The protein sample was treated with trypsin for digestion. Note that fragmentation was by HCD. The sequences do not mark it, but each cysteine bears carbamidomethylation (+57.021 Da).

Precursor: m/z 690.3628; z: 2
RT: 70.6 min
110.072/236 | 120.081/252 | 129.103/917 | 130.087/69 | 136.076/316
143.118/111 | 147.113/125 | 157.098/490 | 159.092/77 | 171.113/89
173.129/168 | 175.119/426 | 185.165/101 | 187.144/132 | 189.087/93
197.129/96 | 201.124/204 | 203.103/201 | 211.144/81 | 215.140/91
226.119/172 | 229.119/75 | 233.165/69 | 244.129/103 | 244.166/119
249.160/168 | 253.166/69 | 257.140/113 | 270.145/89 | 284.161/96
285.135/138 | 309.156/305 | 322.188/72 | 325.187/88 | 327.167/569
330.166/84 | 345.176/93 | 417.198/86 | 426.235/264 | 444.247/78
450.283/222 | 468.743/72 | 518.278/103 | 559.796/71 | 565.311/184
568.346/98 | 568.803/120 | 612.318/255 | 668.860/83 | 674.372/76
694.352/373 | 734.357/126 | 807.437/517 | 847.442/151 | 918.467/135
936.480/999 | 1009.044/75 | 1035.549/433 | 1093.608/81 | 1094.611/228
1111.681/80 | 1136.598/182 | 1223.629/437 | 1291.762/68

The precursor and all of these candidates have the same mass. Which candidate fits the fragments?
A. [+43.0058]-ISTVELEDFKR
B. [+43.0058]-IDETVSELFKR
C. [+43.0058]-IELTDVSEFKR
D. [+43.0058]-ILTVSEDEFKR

Answer: A

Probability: 0.99
Annotated peaks:
| m/z | ion |
|---|---|
| 936.480 | y7 |
| 129.103 | a1 |
| 327.167 | b3-H2O |
| 807.437 | y6 |
| 157.098 | b1 |
| 1223.629 | y10 |
| 1035.549 | y8 |
| 175.119 | y1 |
| 694.352 | y5 |
| 426.235 | b4-H2O |
| 612.318 | y10++ |
| 120.081 | F immonium |
| 450.283 | y3 |
| 201.124 | int(TV) |
| 565.311 | y4 |
| 1136.598 | y9 |
| 226.119 | b2-H2O |
| 173.129 | int(TV-CO) |
| 918.467 | y7-H2O |
| 568.803 | y9++ |
| 518.278 | y8++ |
| 244.129 | b2 |
| 345.176 | b3 |
| 189.087 | int(ST) |
| 417.198 | int(STVE) |
| 330.166 | int(TVE) |
| 444.247 | b4 |
| 229.119 | int(VE) |
| 468.743 | y7++ |
| 559.796 | y9-H2O++ |